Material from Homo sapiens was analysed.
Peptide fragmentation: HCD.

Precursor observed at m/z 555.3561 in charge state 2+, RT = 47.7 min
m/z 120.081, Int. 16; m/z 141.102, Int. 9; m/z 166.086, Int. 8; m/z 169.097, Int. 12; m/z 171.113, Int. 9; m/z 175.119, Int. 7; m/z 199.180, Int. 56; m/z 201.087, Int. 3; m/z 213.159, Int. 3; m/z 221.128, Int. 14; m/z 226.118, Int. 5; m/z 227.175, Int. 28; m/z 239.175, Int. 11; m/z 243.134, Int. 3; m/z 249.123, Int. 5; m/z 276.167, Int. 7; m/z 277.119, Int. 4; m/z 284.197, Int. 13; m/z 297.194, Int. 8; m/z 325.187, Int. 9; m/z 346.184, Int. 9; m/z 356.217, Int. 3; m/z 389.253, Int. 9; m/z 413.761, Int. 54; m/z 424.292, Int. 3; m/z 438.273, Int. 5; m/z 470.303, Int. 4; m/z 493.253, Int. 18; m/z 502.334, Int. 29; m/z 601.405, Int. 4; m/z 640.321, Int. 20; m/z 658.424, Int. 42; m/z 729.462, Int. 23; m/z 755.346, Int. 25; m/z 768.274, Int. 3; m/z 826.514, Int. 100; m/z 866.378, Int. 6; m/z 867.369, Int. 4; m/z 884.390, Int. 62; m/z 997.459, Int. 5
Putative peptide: LGLPAGVLITR
Conf.: confident
Bonds covered: 9 of 10
From protein: Mitochondrial disaggregase (CLPB, Q9H078)
Residues: 240-250
Taxon: Homo sapiens
Fragment annotation:
141.102 internal PA-28
169.097 internal PA
171.113 b2
175.119 y1
199.180 internal LI-28
213.159 internal VL
226.118 internal PAG
227.175 internal LI
276.167 y2
284.197 b3
325.187 internal PAGV
389.253 y3
413.761 y8^2
438.273 internal PAGVL
470.303 y9^2
502.334 y4
601.405 y5
658.424 y6
729.462 y7
826.514 y8